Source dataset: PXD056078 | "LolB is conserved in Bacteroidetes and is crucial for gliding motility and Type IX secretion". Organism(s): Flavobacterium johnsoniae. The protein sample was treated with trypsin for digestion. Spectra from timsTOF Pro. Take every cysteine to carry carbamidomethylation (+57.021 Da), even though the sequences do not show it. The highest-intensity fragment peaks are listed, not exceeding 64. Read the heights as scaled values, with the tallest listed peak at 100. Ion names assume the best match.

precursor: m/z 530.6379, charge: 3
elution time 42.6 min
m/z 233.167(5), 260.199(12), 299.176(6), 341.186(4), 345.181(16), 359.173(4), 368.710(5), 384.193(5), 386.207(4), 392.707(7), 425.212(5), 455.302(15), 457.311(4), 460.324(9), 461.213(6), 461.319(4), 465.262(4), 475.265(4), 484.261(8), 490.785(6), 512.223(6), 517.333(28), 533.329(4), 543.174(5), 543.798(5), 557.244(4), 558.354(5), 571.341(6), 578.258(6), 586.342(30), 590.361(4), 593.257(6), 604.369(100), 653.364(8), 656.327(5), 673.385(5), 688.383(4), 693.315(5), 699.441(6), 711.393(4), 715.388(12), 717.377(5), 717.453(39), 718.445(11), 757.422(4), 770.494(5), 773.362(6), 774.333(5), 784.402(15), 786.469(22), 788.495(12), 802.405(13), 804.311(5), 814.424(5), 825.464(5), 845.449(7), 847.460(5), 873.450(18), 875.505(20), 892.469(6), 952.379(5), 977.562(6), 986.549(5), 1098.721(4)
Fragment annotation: y2+ +LK (260.199), y4+ +SI (460.324), y5+ +G (517.333), y6+ +S (604.369), y7+ +L (717.453), y8+ +A (788.495), y9+ +S (875.505), b4+ (455.302), b5+ +M (586.342), b6+ +E (715.388), b7+ +S (802.405), b8+ +A (873.450), b9+ +L (986.549), y7-H2O+ (699.441), y8-H2O+ (770.494), b7-H2O+ (784.402), b7-H2O++ (392.707), int(LSGS) (345.181)
Peptide: KVNLMESALSGSILK 99%
Modified residues: none
Molecular formula: C69H124N18O22S
Calculated mass: 1588.8858 Da
Precursor error: +3.8 ppm
Matched intensity: 58%
Cleavages seen: 9 of 14
Neutral mass: 1588.892 Da